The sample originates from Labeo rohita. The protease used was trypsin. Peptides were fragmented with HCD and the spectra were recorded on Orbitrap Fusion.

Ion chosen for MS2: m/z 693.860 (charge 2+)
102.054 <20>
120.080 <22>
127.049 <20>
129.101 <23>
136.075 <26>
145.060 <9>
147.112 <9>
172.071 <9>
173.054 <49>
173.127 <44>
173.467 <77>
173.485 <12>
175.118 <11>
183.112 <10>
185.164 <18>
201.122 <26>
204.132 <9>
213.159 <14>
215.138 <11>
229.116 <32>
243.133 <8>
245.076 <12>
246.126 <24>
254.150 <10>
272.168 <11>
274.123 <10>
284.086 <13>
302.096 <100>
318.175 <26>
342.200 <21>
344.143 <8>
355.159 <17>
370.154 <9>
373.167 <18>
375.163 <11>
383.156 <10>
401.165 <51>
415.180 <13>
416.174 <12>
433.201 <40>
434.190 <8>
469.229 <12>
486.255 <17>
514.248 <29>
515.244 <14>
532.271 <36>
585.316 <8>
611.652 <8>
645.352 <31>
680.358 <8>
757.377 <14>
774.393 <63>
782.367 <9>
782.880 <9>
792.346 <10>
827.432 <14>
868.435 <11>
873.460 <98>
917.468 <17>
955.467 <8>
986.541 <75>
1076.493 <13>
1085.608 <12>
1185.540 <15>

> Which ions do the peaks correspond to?
147.112  y1 +K
204.132  y2 +G
318.175  y3 +N
433.201  y4 +D
532.271  y5 +V
645.352  y6 +L
774.393  y7 +E
873.460  y8 +V
986.541  y9 +L
1085.608  y10 +V
173.054  b2 +GD
302.096  b3 +E
401.165  b4 +V
514.248  b5 +L
129.101  y1-H2O
416.174  y4-NH3
515.244  y5-NH3
284.086  b3-H2O
383.156  b4-H2O
145.060  a2
373.167  a4
486.255  a5
172.071  internal NG
185.164  internal VL-CO
201.122  internal EV-CO
213.159  internal VL
215.138  internal EL-CO
229.116  internal EV
243.133  internal EL
245.076  internal DE
342.200  internal EVL
344.143  internal DEV
102.054  E immonium

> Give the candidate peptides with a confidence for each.
GDEVLVELVDNGK
ID confidence: 0.99
Alternative assignments: nothing close